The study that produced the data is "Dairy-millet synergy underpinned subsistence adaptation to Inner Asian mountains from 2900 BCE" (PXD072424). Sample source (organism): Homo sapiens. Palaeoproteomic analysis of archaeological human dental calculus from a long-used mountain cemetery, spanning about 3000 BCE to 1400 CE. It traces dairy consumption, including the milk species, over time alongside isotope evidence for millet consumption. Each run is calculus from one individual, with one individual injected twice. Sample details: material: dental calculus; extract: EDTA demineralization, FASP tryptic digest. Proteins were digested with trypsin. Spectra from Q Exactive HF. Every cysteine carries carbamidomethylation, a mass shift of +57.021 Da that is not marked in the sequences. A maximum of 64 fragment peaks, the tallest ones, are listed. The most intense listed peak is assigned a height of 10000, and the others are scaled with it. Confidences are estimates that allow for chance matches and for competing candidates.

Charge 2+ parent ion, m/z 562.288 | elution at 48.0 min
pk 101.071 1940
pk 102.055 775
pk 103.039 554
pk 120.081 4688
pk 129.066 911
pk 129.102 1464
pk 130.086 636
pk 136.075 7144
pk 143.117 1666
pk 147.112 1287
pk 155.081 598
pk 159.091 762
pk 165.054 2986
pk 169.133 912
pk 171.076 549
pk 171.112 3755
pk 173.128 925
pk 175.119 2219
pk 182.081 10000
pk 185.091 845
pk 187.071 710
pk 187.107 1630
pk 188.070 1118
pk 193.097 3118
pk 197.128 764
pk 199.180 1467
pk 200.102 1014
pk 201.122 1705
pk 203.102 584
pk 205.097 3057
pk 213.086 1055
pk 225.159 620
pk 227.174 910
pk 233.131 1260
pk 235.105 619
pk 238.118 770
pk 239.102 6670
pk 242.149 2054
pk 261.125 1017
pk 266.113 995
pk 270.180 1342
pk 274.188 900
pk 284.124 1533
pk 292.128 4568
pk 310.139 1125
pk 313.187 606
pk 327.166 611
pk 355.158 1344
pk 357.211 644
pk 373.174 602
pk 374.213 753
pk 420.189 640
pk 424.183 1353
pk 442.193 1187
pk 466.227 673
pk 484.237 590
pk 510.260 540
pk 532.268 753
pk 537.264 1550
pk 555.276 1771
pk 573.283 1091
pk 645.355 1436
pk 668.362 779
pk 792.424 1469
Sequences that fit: {"ETAASLLQAGY": "99%"}
Mods: none | Monoisotopic mass: 1122.5557 Da | Backbone bonds with an ion: 5 of 10 | Source protein: Prothrombin (F2, P00734) | Species: Homo sapiens | Measured neutral mass: 1122.561 Da
Peak assignments: y1 (182.08) | immonium Y (136.08) | y2 (239.10) | y3-H2O (292.13) | immonium Q (101.07) | b6-H2O (555.28) | b3-H2O (284.12) | b4-H2O (355.16) | b5-H2O (442.19) | y3 (310.14) | b6 (573.28) | b2-H2O (213.09) | b7-H2O (668.36) | a1 (102.06) | y4-H2O (420.19) | int LQA (313.19) | b4 (373.17) | a2 (203.10)